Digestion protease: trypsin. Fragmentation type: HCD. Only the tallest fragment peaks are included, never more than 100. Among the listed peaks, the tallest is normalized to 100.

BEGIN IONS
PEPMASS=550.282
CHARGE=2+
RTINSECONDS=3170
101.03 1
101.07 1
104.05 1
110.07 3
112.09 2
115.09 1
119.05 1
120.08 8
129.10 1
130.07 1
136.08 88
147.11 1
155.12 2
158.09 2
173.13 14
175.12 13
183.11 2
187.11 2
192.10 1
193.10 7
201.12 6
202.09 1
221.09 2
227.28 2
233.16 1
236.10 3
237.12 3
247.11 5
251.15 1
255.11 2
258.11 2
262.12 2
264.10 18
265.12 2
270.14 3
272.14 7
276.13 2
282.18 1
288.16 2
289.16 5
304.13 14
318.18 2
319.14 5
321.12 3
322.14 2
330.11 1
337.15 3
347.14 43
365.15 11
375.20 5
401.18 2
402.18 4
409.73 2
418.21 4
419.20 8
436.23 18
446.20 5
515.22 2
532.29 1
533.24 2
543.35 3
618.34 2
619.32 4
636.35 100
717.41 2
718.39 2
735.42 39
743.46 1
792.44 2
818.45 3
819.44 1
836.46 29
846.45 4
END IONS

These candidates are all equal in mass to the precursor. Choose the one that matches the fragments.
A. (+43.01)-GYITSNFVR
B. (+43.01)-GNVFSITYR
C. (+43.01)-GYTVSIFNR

C fits best.

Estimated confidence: 85%
Fragment assignments: [(636.35, "y5"), (136.08, "immonium Y"), (347.14, "b3-H2O"), (735.42, "y6"), (836.46, "y7"), (436.23, "y3"), (264.10, "b2"), (173.13, "internal TV-CO"), (175.12, "y1"), (365.15, "b3"), (120.08, "immonium F"), (419.20, "y3-NH3"), (272.14, "y2-NH3"), (201.12, "internal TV"), (375.20, "internal IFN"), (446.20, "b4-H2O"), (247.11, "internal YT-H2O"), (289.16, "y2"), (619.32, "y5-NH3"), (337.15, "a3"), (270.14, "internal TVS-H2O"), (237.12, "internal YT-CO"), (236.10, "a2"), (818.45, "y7-H2O"), (262.12, "internal FN"), (533.24, "b5-H2O"), (618.34, "y5-H2O"), (158.09, "y1-NH3"), (265.12, "internal YT"), (288.16, "internal TVS"), (112.09, "immonium R-NH3"), (717.41, "y6-H2O"), (409.73, "y7-H2O 2+"), (183.11, "internal TV-H2O"), (718.39, "y6-NH3"), (187.11, "internal VS"), (101.03, "b1"), (819.44, "y7-NH3"), (532.29, "y4-NH3")]